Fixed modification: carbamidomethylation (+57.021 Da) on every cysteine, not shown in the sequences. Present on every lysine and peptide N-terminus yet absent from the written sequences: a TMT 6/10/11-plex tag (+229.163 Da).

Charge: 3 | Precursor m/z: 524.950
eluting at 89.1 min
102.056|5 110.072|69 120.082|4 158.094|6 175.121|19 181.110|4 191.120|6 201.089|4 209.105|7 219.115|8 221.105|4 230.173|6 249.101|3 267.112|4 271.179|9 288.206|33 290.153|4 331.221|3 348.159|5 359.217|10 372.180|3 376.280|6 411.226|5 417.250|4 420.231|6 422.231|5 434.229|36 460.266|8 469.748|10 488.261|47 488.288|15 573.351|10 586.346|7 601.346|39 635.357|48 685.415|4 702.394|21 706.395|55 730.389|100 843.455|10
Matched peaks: [(102.056, "imm E"), (110.072, "imm H"), (120.082, "imm F"), (158.094, "y1-NH3"), (175.121, "y1"), (181.110, "internal HA-CO"), (191.120, "internal AF-CO"), (201.089, "internal AE"), (209.105, "internal HA"), (219.115, "internal AF"), (230.173, "intact tag"), (249.101, "internal EH-H2O"), (267.112, "internal EH"), (271.179, "y2-NH3"), (288.206, "y2"), (290.153, "internal AFA"), (331.221, "a1"), (348.159, "internal FAE"), (359.217, "b1"), (372.180, "internal ELE"), (417.250, "y3"), (422.231, "y7++"), (434.229, "b5++"), (460.266, "a2"), (469.748, "b6++"), (488.261, "b2"), (488.288, "y4"), (573.351, "a3"), (601.346, "b3"), (635.357, "y5"), (702.394, "a4"), (706.395, "y6"), (730.389, "b4"), (843.455, "y7")]
Sequence: EELEHAFAELR (prob. 0.99)
Formula: C67[13C]4H110N17[15N]O22
Calculated monoisotopic mass: 1571.8147 Da
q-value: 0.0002
Source protein: Pirin domain protein (Dhaf_4026, B8FT20)
Protein's organism: Desulfitobacterium hafniense

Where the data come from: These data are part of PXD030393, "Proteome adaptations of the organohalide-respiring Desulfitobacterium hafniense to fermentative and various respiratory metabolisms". The specimen is from Desulfitobacterium hafniense DCB-2. Protein digestion was performed with trypsin. Instrument and fragmentation method: Orbitrap Fusion Lumos, HCD.